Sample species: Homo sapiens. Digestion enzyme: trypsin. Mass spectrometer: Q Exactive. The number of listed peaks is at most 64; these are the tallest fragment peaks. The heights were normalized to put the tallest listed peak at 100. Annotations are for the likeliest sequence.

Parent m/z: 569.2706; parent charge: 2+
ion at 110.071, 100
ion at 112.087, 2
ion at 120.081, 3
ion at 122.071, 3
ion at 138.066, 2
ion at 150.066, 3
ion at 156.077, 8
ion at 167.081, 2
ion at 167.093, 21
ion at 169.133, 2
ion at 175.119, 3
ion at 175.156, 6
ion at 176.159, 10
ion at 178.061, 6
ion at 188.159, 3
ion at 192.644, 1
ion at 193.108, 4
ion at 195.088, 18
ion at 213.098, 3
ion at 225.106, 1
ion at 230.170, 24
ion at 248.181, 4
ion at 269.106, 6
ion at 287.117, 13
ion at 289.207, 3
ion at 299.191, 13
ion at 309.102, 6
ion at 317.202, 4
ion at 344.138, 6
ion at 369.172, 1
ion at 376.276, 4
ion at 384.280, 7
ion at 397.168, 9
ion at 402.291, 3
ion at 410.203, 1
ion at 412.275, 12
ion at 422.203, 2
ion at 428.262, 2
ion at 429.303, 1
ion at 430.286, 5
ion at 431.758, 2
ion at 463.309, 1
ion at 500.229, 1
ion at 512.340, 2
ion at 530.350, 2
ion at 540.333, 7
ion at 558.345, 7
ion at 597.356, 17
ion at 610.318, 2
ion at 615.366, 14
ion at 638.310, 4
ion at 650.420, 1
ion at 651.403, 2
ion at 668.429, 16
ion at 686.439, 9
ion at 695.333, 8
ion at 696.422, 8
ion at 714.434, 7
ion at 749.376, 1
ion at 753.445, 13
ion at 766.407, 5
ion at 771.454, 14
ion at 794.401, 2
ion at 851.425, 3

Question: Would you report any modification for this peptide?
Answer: Affirmative: a TMT 6/10/11-plex tag on the N-terminus and phosphorylation on S1.

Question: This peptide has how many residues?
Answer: Residues: 8.

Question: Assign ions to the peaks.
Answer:
mz,ion
110.071,Imm-H
230.170,cleaved tag
167.093,int(GH-CO)
195.088,int(GH)
597.356,b4-H3PO4+
753.445,b6-H3PO4+
287.117,y2+
412.275,b2-H3PO4+
397.168,b1+
696.422,b5-H3PO4+
695.333,b4+
540.333,b3-H3PO4+
344.138,y3+
269.106,y2-H2O+
766.407,a5+
638.310,b3+
851.425,b6+
794.401,b5+
610.318,a3+
369.172,a1+
500.229,y5+

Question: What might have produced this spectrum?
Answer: (+229.16)-S(+79.97)IQGVGHM
Posterior probability: 99%

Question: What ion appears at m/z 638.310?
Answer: The signal at m/z 638.310 is annotated b3+: the first 3 residues (SIQ), charge 1+.